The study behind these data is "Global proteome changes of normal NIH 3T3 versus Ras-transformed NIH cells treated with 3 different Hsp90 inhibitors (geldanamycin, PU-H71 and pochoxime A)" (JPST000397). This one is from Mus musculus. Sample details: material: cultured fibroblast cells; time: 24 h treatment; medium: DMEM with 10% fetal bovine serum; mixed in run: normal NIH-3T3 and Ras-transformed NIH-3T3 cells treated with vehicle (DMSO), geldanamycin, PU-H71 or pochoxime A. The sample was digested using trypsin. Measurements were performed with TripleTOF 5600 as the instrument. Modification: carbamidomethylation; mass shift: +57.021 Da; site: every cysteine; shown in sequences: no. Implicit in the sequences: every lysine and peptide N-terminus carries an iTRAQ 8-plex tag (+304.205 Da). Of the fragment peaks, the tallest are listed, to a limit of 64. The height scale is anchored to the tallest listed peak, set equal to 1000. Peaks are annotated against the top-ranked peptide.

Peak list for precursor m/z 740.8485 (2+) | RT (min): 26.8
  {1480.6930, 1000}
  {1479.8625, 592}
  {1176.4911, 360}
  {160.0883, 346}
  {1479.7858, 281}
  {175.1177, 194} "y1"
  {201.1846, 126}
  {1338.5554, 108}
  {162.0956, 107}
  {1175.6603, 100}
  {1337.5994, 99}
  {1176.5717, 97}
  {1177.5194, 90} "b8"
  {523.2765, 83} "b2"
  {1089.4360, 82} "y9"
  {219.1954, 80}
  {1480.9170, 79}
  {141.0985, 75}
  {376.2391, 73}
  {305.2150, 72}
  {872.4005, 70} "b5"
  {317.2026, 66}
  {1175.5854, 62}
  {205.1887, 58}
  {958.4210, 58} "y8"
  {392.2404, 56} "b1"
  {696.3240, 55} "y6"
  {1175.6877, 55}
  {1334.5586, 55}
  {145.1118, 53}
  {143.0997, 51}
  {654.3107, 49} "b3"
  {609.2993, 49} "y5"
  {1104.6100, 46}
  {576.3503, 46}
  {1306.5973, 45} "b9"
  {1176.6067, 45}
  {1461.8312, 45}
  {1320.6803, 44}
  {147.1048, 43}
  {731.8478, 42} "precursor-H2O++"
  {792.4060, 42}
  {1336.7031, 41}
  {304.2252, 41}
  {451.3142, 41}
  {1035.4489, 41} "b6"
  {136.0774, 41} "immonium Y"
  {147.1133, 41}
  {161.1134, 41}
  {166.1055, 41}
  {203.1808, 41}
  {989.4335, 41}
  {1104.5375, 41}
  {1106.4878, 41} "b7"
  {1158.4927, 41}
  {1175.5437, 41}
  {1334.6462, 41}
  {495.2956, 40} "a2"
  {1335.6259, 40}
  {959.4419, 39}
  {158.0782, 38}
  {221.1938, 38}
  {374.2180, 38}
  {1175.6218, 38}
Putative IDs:
- SMMMSYAAER (0.99)
Elemental formula: C54[13C]7H101N16[15N]O19S3; Error: -0.2 ppm; Matched intensity: 17%; Cleavages seen: 9 of 9; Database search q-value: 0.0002; Measured neutral mass: 1479.682 Da; Order not fixed by the main ion series: none